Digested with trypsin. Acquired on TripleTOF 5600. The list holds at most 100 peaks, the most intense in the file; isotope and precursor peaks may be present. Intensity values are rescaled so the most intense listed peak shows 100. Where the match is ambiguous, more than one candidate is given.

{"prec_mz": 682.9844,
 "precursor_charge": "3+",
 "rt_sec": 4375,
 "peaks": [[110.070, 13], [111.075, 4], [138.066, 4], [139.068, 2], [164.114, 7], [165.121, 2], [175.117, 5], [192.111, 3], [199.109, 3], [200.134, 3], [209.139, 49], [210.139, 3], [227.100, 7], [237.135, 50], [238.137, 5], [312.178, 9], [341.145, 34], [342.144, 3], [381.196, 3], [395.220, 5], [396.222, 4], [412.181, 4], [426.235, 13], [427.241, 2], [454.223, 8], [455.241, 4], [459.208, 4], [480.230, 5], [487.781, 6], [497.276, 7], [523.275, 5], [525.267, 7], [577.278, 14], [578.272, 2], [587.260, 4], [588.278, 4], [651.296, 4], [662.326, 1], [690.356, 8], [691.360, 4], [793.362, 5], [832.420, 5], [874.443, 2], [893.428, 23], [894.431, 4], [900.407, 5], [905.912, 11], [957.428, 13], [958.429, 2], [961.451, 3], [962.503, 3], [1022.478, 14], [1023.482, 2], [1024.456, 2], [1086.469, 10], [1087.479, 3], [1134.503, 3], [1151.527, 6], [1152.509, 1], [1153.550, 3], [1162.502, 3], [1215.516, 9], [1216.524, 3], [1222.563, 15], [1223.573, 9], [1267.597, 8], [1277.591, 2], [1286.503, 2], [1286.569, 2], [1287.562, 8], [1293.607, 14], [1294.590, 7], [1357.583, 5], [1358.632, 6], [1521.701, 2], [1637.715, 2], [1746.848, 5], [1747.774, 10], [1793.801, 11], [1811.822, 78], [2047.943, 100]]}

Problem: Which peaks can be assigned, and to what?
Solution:
  175.117 y1 +R
  312.178 y2 +H
  459.208 y3 +M[Oxidation]
  587.260 y4 +Q
  900.407 y7 +GQQ
  957.428 y8 +G
  1086.469 y9 +E
  1215.516 y10 +E
  1286.569 y11 +A
  1357.583 y12 +A
  905.912 y16^2
  237.135 b2 +HV
  577.278 b5 +PEN
  690.356 b6 +I
  381.196 b7^2 +A
  832.420 b8 +A
  523.275 y4-64
  893.428 y8-64
  1022.478 y9-64
  1793.801 y16-17
  209.139 a2
  341.145 internal PEN
  525.267 internal PENIA
  110.070 immonium H
  238.137 b2 isotope
  691.360 b6 isotope
  894.431 y8-64 isotope
  958.429 y8 isotope
  1023.482 y9-64 isotope
  1087.479 y9 isotope
  1216.524 y10 isotope

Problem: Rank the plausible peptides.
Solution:
1. HVPENIAAEEGGQQQM[Oxidation]HR, 0.99